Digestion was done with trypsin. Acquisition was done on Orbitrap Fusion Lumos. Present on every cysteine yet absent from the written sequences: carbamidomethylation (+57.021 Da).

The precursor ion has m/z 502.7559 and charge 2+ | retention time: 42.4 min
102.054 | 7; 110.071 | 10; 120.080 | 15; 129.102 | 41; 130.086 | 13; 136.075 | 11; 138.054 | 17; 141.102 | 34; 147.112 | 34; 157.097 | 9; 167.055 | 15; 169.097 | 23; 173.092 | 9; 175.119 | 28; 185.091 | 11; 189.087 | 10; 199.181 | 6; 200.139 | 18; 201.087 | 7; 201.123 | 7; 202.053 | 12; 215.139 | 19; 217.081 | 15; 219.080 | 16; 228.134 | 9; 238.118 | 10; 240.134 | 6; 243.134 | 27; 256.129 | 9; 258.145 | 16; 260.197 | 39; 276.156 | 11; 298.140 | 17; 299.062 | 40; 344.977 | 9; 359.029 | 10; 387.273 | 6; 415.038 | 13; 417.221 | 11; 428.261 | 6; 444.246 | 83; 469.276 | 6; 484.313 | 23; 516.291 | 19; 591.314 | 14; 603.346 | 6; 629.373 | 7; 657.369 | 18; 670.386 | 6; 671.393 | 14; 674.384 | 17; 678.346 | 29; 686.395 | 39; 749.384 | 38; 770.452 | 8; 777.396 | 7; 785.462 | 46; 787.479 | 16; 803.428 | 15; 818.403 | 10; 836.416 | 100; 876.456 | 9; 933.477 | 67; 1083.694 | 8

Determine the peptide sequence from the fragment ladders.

The precursor ion at m/z 502.7559 carries charge 2+, so its neutral mass is 1003.497 Da.

y ladder (C-terminus first), start = water + proton (19.018):
y1 147.112: +128.094 = K
y2 276.156: +129.044 = E
y4 444.246: +168.090 = possibly A + P (order not shown)
y5 591.314: +147.068 = F
y6 678.346: +87.032 = S
y7 749.384: +71.038 = A
y8 836.416: +87.032 = S
From the final y ion to the whole peptide (MH+): 168.09 = possibly A + P (order not shown)

b ions, from the N-terminus, starting at a proton (1.007):
b2 169.097: +168.090 = possibly A + P (order not shown)
b3 256.129: +87.032 = S

Sequence with mass gaps: <gap 168.090>SASF<gap 168.090>EK.

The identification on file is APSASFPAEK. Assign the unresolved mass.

168.090 = AP (calculated 168.090)
168.090 = PA (calculated 168.090)
Whole peptide: calculated 1003.497 Da, measured 1003.497.

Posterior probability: 99%
Fragment annotation: 102.054 [immonium E], 120.080 [immonium F], 129.102 [y1-H2O], 130.086 [y1-NH3], 141.102 [a2], 147.112 [y1], 157.097 [int. PS-CO], 169.097 [b2], 173.092 [int. AE-CO], 185.091 [int. PS], 201.087 [int. AE], 228.134 [a3], 238.118 [b3-H2O], 256.129 [b3], 258.145 [y2-H2O], 276.156 [y2], 298.140 [int. PAE], 444.246 [y4], 591.314 [y5], 678.346 [y6], 749.384 [y7], 818.403 [y8-H2O], 836.416 [y8]